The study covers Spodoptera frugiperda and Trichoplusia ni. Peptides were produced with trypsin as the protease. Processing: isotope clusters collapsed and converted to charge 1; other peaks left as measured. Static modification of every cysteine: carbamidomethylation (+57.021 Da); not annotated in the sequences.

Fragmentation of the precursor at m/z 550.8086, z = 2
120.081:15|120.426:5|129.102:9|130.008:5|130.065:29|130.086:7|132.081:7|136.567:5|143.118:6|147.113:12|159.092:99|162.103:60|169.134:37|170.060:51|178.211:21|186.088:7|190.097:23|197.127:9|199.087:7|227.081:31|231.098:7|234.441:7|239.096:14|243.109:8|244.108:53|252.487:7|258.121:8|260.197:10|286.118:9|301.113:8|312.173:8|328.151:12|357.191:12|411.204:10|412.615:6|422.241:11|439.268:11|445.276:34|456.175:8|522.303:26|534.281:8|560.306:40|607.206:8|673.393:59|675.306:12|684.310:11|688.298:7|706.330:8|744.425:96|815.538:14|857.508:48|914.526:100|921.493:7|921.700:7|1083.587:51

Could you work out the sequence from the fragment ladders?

The precursor ion at m/z 550.8086 carries charge 2+, so its neutral mass is 1099.603 Da.

Starting from water plus a proton (19.018), the y series reads from the C-terminus:
y1 147.113: +128.095 = K
y2 260.197: +113.084 = L/I
y4 445.276: +185.079 = a gap that fits A + N, or G + Q (order open)
y5 560.306: +115.030 = D
y6 673.393: +113.087 = L/I
y7 744.425: +71.032 = A
y8 857.508: +113.083 = L/I
y9 914.526: +57.018 = G
Beyond the last y ion, up to the whole peptide (MH+): 186.08 = W

For the b series, read from the N-terminus and start from a proton (1.007):
b2 244.108: +243.101 = a gap that fits D + Q, or E + N, or G + W (order open)
b3 357.191: +113.083 = L/I

Together the steps give WGLALD(185.079 Da)LK, with each open stretch written as its mass. L is written for L/I.

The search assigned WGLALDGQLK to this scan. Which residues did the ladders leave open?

185.079: GQ, 185.080 by calculation
The whole peptide comes to 1099.603 Da, against 1099.603 measured.

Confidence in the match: very strong, 99%
Ions assigned:
  129.102 y1-H2O
  130.086 y1-NH3
  147.113 y1
  159.092 Imm-W
  186.088 internal GQ
  244.108 b2
  260.197 y2
  301.113 internal DGQ
  357.191 b3
  445.276 y4
  560.306 y5
  673.393 y6
  744.425 y7
  857.508 y8
  914.526 y9